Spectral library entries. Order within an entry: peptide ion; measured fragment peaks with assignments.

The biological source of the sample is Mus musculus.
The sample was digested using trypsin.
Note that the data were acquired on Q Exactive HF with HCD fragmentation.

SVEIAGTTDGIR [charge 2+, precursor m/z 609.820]
120.08/21
129.10/27
130.09/9
136.08/37
143.12/7
147.11/11
159.08/8 [GT internal]
159.11/100 [a2+]
171.15/10
173.13/6
175.12/34 [y1+]
185.09/6
187.07/7
187.11/54 [b2+]
197.13/14
201.12/7 [VE-CO internal]
212.10/9
215.14/23 [EI-CO internal]
221.08/7
229.12/6 [VE internal]
240.13/7
243.13/8 [EI internal]
245.08/9
285.01/6
301.19/5
316.15/46 [b3+]
345.22/46 [y3+]
355.07/25
429.24/6 [b4+]
561.29/9 [y5+]
561.76/5
592.36/9
593.34/7
645.36/13
662.35/8 [y6+]
719.37/47 [y7+]
790.40/56 [y8+]
903.49/17 [y9+]
932.51/7
1032.53/14 [y10+]
Conf.: very high